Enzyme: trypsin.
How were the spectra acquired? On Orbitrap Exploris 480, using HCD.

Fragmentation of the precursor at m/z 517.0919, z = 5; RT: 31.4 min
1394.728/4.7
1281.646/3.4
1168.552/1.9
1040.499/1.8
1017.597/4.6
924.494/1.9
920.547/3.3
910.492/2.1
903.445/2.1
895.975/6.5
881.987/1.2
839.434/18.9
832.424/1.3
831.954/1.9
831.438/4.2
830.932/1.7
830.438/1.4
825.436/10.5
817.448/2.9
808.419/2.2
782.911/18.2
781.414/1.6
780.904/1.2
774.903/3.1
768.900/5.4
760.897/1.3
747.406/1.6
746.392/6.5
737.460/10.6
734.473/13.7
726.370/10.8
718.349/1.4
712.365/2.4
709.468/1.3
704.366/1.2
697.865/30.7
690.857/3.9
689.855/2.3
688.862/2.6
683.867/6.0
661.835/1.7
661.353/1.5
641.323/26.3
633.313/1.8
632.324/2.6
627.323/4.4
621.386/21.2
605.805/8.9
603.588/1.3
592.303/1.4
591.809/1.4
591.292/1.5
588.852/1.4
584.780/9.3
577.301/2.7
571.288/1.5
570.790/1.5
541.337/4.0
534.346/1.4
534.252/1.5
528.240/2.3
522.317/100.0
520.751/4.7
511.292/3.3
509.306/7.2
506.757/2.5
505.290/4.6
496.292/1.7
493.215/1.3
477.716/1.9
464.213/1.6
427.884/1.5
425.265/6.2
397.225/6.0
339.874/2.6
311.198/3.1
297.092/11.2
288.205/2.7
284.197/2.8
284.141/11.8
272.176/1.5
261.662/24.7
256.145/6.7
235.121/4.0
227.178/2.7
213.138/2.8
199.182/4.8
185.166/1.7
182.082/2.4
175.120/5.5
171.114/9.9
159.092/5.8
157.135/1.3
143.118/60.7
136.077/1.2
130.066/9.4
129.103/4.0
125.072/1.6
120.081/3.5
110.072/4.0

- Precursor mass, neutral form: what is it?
  Using (m/z − 1.00728) × 5, the mass is 2580.423 Da.

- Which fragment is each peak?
  522.317 is y4, 143.118 is a2, 261.662 is y4++, 621.386 is y5, 782.911 is b15++, 734.473 is y6, 284.141 is internal-PW, 726.370 is b14++, 171.114 is b2, 605.805 is b11++, 509.306 is y8++, 256.145 is internal-PW-CO, 425.265 is y3, 397.225 is internal-LPW, 159.092 is imm. W, 175.120 is y1, 199.182 is internal-II-CO, 1017.597 is y8, 505.290 is y4-NH3, 831.438 is b16++, 110.072 is imm. H, 235.121 is internal-PH, 690.857 is b13++, 920.547 is y7, 311.198 is y5++, 284.197 is b3, 213.138 is y3++, 288.205 is y2, 227.178 is internal-II, 339.874 is y8+++, 924.494 is b17++, 496.292 is internal-PWLV

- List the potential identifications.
  * GIILTHGHEDHIGALPWLVPHLR (prob. 0.99)

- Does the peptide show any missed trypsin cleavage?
  It has none.

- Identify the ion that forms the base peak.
  The peak at m/z 522.317 belongs to y4, i.e. the last 4 residues (PHLR), charge 1+.